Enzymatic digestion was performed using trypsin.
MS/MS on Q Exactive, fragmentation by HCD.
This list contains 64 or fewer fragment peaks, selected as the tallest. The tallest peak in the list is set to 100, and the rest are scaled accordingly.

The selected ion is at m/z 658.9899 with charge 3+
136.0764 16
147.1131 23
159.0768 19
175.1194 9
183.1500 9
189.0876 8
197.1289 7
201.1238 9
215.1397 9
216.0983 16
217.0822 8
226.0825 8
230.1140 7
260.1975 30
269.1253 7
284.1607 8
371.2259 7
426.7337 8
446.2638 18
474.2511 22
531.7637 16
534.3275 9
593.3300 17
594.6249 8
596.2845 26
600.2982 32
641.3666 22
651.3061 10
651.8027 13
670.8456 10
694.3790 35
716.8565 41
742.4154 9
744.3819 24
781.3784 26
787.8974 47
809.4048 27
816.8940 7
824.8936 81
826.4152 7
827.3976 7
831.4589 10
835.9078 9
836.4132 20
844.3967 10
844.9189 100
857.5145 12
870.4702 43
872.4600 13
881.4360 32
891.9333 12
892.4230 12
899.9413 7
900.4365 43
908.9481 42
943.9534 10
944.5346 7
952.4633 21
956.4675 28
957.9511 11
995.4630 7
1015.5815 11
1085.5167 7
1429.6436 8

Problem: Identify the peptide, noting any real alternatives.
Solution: ASQNSFRVEFDTFGELK - 99%

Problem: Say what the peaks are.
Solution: 844.92 (y14^2), 787.90 (y13^2), 900.44 (y15-NH3^2), 908.95 (y15^2), 694.38 (y6), 260.20 (y2), 956.47 (y8), 809.40 (y7), 744.38 (y12^2), 147.11 (y1), 952.46 (y16^2), 836.41 (y14-NH3^2), 159.08 (b2), 446.26 (y4), 593.33 (y5), 216.10 (int. SQ), 943.95 (y16-NH3^2), 670.85 (y11^2), 835.91 (y14-H2O^2), 189.09 (int. DT-CO), 217.08 (int. DT), 899.94 (y15-H2O^2), 269.13 (b3-H2O), 1085.52 (y9), 371.23 (y3-H2O)